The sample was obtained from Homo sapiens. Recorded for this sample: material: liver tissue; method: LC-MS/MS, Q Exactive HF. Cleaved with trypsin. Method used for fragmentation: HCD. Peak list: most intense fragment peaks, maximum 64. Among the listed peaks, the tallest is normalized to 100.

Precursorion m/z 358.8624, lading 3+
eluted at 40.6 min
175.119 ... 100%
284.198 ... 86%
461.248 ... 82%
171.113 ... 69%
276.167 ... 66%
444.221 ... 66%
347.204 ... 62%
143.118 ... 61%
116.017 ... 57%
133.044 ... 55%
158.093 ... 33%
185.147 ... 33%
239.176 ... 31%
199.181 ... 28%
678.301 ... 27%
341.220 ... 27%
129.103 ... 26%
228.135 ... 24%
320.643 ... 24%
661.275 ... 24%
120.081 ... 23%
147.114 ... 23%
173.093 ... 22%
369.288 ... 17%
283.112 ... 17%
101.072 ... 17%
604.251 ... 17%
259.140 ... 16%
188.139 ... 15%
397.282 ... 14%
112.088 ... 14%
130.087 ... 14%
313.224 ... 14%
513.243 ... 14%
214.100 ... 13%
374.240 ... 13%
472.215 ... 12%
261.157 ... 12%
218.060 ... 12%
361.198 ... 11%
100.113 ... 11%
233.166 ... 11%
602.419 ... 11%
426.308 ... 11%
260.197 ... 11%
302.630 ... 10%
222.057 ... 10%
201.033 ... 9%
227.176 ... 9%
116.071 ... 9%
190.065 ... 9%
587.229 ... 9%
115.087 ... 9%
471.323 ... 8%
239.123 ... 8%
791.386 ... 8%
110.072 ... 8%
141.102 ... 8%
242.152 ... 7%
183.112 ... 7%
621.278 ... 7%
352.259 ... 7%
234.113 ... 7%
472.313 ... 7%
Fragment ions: y1 +R at 175.119; y2 +T at 276.167; y3 +A at 347.204; y4 +N at 461.248; y5 +C[Carbamidomethyl] at 621.278; y6 +G at 678.301; y7 +L at 791.386; b2 +IG at 171.113; b3 +L at 284.198; b4 +L at 397.282; y1-NH3 at 158.093; y2-NH3 at 259.140; y4-NH3 at 444.221; y5-NH3 at 604.251; y5-NH3^2+ at 302.630; y6-NH3 at 661.275; a2 at 143.118; a4 at 369.288; internal AT at 173.093; internal GC[Carbamidomethyl]-CO at 190.065; internal LL-CO at 199.181; internal GC[Carbamidomethyl] at 218.060; internal LL at 227.176; internal GLLG at 341.220; R-NH3 immonium at 112.088; C(cam) immonium at 133.044
Match: IGLLGC[Carbamidomethyl]NATR
Estimated probability: 99%
Molecular formula: C44H79N15O14S; Cleavages seen: 8 of 9; Source protein: Alanine--glyoxylate aminotransferase (AGXT, P21549); Protein positions: 361-370; Organism: Homo sapiens; Measured neutral mass: 1073.565 Da